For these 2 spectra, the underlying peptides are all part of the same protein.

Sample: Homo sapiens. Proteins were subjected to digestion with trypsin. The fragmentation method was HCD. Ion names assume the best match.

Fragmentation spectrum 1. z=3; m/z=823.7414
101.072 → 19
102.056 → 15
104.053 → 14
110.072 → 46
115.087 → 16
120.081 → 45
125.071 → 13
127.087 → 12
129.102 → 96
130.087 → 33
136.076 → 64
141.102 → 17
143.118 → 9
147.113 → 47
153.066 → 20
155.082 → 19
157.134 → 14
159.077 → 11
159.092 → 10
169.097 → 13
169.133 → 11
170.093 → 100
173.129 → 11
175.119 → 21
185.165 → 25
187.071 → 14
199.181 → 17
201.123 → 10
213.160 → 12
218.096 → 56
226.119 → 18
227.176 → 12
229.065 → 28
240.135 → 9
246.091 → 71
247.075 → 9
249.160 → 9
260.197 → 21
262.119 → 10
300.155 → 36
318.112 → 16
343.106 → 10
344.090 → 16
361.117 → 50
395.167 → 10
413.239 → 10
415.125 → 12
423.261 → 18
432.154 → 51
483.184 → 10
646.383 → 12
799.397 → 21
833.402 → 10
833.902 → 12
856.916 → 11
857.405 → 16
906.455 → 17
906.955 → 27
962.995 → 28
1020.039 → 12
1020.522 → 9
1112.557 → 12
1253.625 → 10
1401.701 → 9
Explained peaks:
ion	m/z
y1+ +K	147.113
y2+ +I	260.197
y3+ +Y	423.261
y10+	1253.625
y13++ +SEK	799.397
y14++ +D	856.916
y15++ +V	906.455
y16++ +I	962.995
y19++ +DAI	1112.557
b2+ +NM	246.091
b3+ +D	361.117
b4+ +A	432.154
y1-H2O+	129.102
y1-NH3+	130.087
b2-NH3+	229.065
b3-H2O+	343.106
b3-NH3+	344.090
b4-NH3+	415.125
a2+	218.096
int. TG	159.077
int. IV-CO	185.165
int. DA	187.071
int. II-CO	199.181
int. IV	213.160
int. II	227.176
int. MD	247.075
int. DAI	300.155
int. MDA	318.112
int. DAII	413.239
imm Q	101.072
imm E	102.056
imm M	104.053
imm Y	136.076
y15++ isotope	906.955
Top candidate: NMDAIIVDSEKTGRDC(+57.02)IQYIK [99%]

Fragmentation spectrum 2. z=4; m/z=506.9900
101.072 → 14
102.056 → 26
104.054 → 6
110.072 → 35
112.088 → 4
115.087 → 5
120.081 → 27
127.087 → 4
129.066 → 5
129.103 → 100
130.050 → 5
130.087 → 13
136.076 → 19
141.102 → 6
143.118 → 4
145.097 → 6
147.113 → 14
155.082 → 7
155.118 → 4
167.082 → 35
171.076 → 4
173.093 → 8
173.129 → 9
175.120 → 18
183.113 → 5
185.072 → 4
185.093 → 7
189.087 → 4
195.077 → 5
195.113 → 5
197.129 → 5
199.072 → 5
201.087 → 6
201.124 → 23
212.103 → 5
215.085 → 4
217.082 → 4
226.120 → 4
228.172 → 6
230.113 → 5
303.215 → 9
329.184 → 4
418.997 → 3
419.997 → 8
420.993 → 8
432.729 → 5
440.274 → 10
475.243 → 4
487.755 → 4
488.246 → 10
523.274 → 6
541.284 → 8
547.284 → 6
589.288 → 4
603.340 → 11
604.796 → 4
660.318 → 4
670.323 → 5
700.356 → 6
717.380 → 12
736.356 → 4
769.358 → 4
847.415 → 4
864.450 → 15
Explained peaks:
ion	m/z
y1+ +K	147.113
y2+ +R	303.215
y3+ +H	440.274
y4+ +Y	603.340
y5+ +N	717.380
y6+ +F	864.450
y6++	432.729
y8++ +TQ	547.284
y9++ +D	604.796
y12++ +AEE	769.358
y1-H2O+	129.103
y1-NH3+	130.087
y5-NH3+	700.356
y6-NH3+	847.415
y10-H2O++	660.318
b5-H2O+	541.284
b6-H2O+	670.323
a1+	102.056
int. KAE	329.184
imm Q	101.072
imm M	104.054
imm H	110.072
imm R-NH3	112.088
imm F	120.081
imm Y	136.076
Top candidate: EMVKAEEDTQFNYHRK [90%]

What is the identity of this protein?
Structural maintenance of chromosomes protein 1A (SMC1A, Q14683).

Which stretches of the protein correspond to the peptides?
EMVKAEEDTQFNYHRK (174-189), NMDAIIVDSEKTGRDCIQYIK (541-561).

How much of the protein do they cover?
37 of 1233 residues; coverage 3%.